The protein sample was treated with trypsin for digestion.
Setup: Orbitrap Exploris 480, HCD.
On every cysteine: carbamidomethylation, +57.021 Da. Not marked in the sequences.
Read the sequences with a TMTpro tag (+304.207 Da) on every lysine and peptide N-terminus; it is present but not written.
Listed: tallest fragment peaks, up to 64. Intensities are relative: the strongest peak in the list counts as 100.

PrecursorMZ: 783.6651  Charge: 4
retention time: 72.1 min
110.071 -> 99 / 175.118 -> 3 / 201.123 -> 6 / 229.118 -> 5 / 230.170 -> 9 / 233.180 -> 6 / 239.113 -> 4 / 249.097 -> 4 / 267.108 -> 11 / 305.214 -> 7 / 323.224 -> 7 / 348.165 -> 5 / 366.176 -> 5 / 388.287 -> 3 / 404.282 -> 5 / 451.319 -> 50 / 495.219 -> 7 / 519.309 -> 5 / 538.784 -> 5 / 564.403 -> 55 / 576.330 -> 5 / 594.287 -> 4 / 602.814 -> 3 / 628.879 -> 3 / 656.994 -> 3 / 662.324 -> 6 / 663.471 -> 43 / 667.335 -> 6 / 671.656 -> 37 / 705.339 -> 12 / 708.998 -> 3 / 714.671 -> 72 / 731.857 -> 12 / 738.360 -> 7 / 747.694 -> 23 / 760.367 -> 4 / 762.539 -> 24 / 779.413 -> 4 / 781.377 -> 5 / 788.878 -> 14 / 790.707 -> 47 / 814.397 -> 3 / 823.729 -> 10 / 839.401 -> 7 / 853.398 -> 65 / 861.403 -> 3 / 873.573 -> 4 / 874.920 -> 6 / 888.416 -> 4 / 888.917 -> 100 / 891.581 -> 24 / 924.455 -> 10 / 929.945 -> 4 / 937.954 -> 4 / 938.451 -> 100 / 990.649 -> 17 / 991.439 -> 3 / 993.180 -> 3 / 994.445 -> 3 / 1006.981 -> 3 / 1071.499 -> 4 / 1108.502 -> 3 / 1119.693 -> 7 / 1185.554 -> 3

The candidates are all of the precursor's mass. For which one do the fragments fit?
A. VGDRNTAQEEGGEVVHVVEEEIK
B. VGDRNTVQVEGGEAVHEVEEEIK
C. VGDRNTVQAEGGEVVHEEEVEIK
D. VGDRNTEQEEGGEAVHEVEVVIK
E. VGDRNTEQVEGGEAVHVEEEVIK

Candidate D. Matched fragment ions of the b and y series: 4 for A, 4 for B, 4 for C, 28 for D and 8 for E.

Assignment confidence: 99%
Assignments: 451.319 is y1+ +K, 564.403 is y2+ +I, 663.471 is y3+ +V, 762.539 is y4+ +V, 891.581 is y5+ +E, 990.649 is y6+ +V, 1119.693 is y7+ +E, 628.879 is y8++ +H, 519.309 is y11+++ +EAV, 404.282 is b1+ +V, 576.330 is b3+ +GD, 538.784 is b7++, 602.814 is b8++ +Q, 667.335 is b9++ +E, 731.857 is b10++ +E, 760.367 is b11++ +G, 788.878 is b12++ +G, 853.398 is b13++ +E, 888.917 is b14++ +A, 938.451 is b15++ +V, 1006.981 is b16++ +H, 671.656 is b16+++, 1071.499 is b17++ +E, 714.671 is b17+++, 747.694 is b18+++ +V, 1185.554 is b19++ +E, 790.707 is b19+++, 823.729 is b20+++ +V, 873.573 is y5-H2O+, 929.945 is b15-NH3++, 779.413 is parent-NH3++++, 201.123 is int. EV-CO, 229.118 is int. EV, 239.113 is int. HE-CO, 249.097 is int. HE-H2O, 267.108 is int. HE, 348.165 is int. VHE-H2O, 366.176 is int. VHE, 495.219 is int. HEVE, 110.071 is immonium H, 305.214 is cleaved tag